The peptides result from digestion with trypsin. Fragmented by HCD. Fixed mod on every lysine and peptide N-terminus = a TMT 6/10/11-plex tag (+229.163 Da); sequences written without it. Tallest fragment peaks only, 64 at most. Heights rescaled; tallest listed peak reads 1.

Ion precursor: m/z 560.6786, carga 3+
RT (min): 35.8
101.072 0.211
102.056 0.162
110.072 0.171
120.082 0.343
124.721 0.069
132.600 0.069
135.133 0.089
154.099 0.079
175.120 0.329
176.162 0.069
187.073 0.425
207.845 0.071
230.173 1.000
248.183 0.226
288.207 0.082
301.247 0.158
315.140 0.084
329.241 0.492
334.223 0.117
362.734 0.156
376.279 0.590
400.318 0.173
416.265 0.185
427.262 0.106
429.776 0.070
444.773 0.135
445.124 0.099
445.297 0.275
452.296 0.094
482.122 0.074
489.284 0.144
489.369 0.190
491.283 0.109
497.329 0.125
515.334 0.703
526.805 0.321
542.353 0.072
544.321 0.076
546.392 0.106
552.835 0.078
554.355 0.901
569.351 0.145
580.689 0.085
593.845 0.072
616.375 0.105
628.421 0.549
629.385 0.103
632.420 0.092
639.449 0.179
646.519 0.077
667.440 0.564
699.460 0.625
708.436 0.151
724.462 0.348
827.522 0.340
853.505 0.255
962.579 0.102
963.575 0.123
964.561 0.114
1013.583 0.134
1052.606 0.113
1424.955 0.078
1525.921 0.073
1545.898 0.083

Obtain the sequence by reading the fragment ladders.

Precursor m/z 560.6786 at 3+ works out to 1679.014 Da neutral mass.

y-ion ladder, read starting at the C-terminus, from H2O plus a proton (19.018):
y1 175.120: +156.102 = R
y2 288.207: +113.087 = L/I
y3 416.265: +128.058 = Q
y4 515.334: +99.069 = V
y5 628.421: +113.087 = L/I
y6 699.460: +71.039 = A
y7 827.522: +128.062 = Q
y ion 1013.583: +186.061 = possibly W, or A + D, or E + G
Subtract the last y ion from the whole peptide (MH+): 666.44 = a gap, not read here

b series, reading in from the N-terminus, initial value a proton (1.007):
b1 329.241: +328.234 = V with the terminal +229.16
b3 497.329: +168.088 = possibly A + P
b4 554.355: +57.026 = G
b5 667.440: +113.085 = L/I
b6 724.462: +57.022 = G
b7 853.505: +129.043 = E
b9 1052.606: +199.101 = possibly A + Q

These steps get as far as V{168.088}GLGEQALVQLR, leaving the gaps open. Any L could be I.

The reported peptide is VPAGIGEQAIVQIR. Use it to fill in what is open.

- PA: calculated 168.090, observed 168.088
The peptide's calculated mass is 1678.993 Da.

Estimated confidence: 0.99
Peak annotations: 101.07 is Q immonium, 102.06 is E immonium, 175.12 is y1, 187.07 is internal GE, 230.17 is whole tag, 288.21 is y2, 301.25 is a1, 329.24 is b1, 416.27 is y3, 497.33 is b3, 515.33 is y4, 554.36 is b4, 628.42 is y5, 639.45 is a5, 667.44 is b5, 699.46 is y6, 724.46 is b6, 827.52 is y7, 853.51 is b7, 1013.58 is y9, 1052.61 is b9